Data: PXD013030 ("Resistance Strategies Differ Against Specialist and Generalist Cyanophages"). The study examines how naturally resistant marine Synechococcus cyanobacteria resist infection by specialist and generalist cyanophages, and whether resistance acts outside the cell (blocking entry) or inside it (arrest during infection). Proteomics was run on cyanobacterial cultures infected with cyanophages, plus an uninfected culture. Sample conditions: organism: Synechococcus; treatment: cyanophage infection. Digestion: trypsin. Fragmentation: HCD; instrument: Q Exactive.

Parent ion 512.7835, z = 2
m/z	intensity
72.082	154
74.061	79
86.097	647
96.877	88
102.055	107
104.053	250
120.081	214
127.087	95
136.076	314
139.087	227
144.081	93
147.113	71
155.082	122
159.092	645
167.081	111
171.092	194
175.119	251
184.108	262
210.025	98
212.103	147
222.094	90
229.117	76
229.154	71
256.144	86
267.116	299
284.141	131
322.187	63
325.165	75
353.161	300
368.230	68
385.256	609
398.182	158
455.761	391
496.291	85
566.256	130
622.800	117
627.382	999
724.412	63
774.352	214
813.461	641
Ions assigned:
y1 +R: 175.119
y3 +PL: 385.256
y5 +LE: 627.382
y6 +W: 813.461
y7^2 +P: 455.761
b2 +[+57.0215]-GP: 212.103
b3 +W: 398.182
y3-NH3: 368.230
y4-H2O: 496.291
a2: 184.108
internal PW-CO: 256.144
internal PW: 284.141
immonium L/I: 86.097
immonium E: 102.055
immonium W: 159.092
Match: [+57.0215]-GPWLEPLR
Confidence: fairly confident
Could also be: none
Modified residues: carbamidomethylation on the N-terminus; Formula: C48H73N13O12; Monoisotopic mass: 1023.5502 Da; Explained intensity: 59%; Bonds covered: 5 of 7; Neutral mass: 1023.552 Da